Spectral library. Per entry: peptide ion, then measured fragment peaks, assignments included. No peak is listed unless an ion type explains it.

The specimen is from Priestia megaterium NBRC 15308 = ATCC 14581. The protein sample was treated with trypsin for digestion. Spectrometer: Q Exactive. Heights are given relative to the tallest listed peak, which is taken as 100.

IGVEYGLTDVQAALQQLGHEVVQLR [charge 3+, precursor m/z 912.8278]
201.12	13	internal VE-CO
228.13	15	internal VQ
229.12	17	internal VE
286.14	22	internal GVE
414.20	10	internal DVQA
416.26	35	y3
515.33	29	y4
614.40	40	y5
743.44	24	y6
781.44	10	y14^2
880.50	43	y7
937.52	100	y8
1050.60	77	y9
1160.65	18	y10-H2O
1161.63	24	y10-NH3
1178.66	31	y10
1289.69	24	y11-NH3
1306.71	38	y11
1419.79	30	y12
1561.90	22	y14
Reliability: secure, 99%

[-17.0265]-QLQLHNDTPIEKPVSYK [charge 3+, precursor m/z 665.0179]
147.11	27	y1
183.15	35	internal PI-CO
197.13	55	a2
211.14	11	internal PI
223.15	5	internal LH-CO
225.12	24	b2
230.08	6	internal ND
240.13	28	internal EK-H2O
242.15	4	internal LQ
251.15	14	internal LH
252.11	17	internal HN
258.14	8	internal EK
266.15	9	internal PVS-H2O
284.16	20	internal PVS
292.16	5	y2-H2O
310.18	14	y2
325.19	5	a3
340.19	12	internal PIE
353.18	87	b3
367.14	19	internal HND
397.21	48	y3
412.26	4	internal KPVS
447.22	7	internal PVSY
466.26	5	b4
468.18	8	internal HNDT
468.28	7	internal PIEK
480.22	5	internal LHND
496.28	5	y4
575.32	40	y5-H2O
593.33	100	y5
603.32	30	b5
703.41	5	y6-H2O
717.37	24	b6
721.42	25	y6
815.37	6	b7-NH3
832.39	47	b7
850.46	28	y7
905.45	4	a8
915.43	51	b8-H2O
916.42	8	b8-NH3
933.44	47	b8
963.55	12	y8
1060.60	39	y9
1143.57	4	b10
Reliability: secure, 99%

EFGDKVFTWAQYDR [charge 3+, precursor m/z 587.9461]
136.08	12	imm. Y
158.09	9	y1-NH3
159.09	100	imm. W
175.12	81	y1
200.10	9	internal AQ
249.12	24	a2
259.11	12	b2-H2O
273.12	14	y2-NH3
288.13	5	internal TW
290.15	9	y2
400.22	8	internal GDKV
431.15	4	b4-H2O
436.18	8	y3-NH3
453.21	45	y3
563.26	22	y4-H2O
564.24	21	y4-NH3
581.27	46	y4
652.30	74	y5
658.32	20	b6-H2O
838.39	23	y6
939.43	4	y7
1086.50	13	y8
Reliability: secure, 99%